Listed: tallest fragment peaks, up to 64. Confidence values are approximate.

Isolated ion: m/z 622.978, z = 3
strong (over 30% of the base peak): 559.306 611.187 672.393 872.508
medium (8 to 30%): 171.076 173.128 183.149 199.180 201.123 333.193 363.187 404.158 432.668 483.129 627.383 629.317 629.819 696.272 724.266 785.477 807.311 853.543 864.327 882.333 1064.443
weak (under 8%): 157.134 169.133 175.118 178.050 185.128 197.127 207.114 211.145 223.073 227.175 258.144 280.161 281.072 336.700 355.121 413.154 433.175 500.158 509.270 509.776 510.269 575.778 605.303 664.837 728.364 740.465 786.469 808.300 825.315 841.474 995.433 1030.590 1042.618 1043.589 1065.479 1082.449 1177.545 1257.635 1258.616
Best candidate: C(pyrocam)HSDQLTGLSLLPVSEK (0.75)
Precursor neutral mass: 1865.912 Da
Labelled peaks:
363.187	y(3)
559.306	y(5)
280.161	y(5)²⁺
672.393	y(6)
336.700	y(6)²⁺
785.477	y(7)
872.508	y(8)
1042.618	y(10)
281.072	b(2)
483.129	b(4)
611.187	b(5)
724.266	b(6)
825.315	b(7)
882.333	b(8)
995.433	b(9)
1082.449	b(10)
258.144	y(2)-H2O
807.311	b(7)-H2O
808.300	b(7)-NH3
404.158	b(7)-H2O²⁺
864.327	b(8)-H2O
432.668	b(8)-H2O²⁺
1064.443	b(10)-H2O
1177.545	b(11)-H2O
696.272	a(6)
169.133	int. PV-CO
173.128	int. LS-CO
183.149	int. LP-CO
197.127	int. PV
199.180	int. LL-CO
201.123	int. LS
211.145	int. LP
227.175	int. LL

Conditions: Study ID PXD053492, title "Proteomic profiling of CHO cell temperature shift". The biological material was derived from Cricetulus griseus. Sample conditions: strain: CHO-K1 (monoclonal antibody producing); material: cells; medium: SFM-II; treatment: 37 °C (no shift). Digestion was done with trypsin. Fragmentation by HCD; spectra measured on Orbitrap Eclipse.